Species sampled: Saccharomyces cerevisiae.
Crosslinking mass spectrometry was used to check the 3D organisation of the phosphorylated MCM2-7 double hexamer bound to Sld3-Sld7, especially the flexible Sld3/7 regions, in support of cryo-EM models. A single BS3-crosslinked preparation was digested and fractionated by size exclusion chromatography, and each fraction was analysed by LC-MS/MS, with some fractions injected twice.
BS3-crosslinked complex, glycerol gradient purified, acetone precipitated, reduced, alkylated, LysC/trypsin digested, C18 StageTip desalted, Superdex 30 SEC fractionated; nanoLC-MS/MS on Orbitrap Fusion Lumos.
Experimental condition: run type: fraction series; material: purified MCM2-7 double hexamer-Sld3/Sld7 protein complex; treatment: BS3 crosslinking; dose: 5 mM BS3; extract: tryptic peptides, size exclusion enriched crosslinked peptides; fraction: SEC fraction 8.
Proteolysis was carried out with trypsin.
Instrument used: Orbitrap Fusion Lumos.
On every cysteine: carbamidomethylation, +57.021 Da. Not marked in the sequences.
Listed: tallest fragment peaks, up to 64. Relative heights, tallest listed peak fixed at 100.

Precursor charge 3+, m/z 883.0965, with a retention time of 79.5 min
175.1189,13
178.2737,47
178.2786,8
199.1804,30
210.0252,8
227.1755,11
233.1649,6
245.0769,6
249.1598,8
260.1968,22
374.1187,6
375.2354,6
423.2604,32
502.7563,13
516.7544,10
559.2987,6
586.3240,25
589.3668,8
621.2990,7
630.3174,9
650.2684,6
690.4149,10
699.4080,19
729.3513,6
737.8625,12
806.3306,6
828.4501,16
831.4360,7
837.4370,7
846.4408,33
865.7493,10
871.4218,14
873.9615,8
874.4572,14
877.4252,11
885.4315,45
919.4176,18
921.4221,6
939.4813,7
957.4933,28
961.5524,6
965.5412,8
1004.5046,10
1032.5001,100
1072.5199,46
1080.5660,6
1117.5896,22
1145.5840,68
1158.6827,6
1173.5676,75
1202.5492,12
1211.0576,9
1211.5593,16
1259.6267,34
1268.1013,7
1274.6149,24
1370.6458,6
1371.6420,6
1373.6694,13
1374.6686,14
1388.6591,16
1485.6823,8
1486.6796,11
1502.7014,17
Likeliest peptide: ILDEREEFINNTTDEELYYIK (prob. 99%)
Precursor mass error: -0.9 ppm
Intensity explained: 73%
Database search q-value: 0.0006
Species: Saccharomyces cerevisiae
Stretches of unproven order: D3-E7, I20-K21
Ion assignments:
- a(2), 199.1804
- b(2), 227.1755
- int(DE), 245.0769
- y(2), 260.1968
- int(DEE), 374.1187
- y(3), 423.2604
- b(8)^2+, 516.7544
- y(4), 586.3240
- b(10)^2+, 630.3174
- y(5), 699.4080
- b(12)-NH3^2+, 729.3513
- b(12)^2+, 737.8625
- y(6), 828.4501
- precursor-NH3^3+, 877.4252
- b(7), 885.4315
- y(7)-H2O, 939.4813
- y(7), 957.4933
- a(8), 1004.5046
- b(8), 1032.5001
- y(8), 1072.5199
- a(9), 1117.5896
- b(9), 1145.5840
- y(9), 1173.5676
- y(19)-NH3^2+, 1202.5492
- y(19)^2+, 1211.0576
- y(19)^2+ 13C, 1211.5593
- b(10), 1259.6267
- y(10), 1274.6149
- y(11)-H2O, 1370.6458
- y(11)-NH3, 1371.6420
- b(11), 1373.6694
- b(11) 13C, 1374.6686
- y(11), 1388.6591
- y(12)-NH3, 1485.6823
- y(12)-NH3 13C, 1486.6796
- y(12), 1502.7014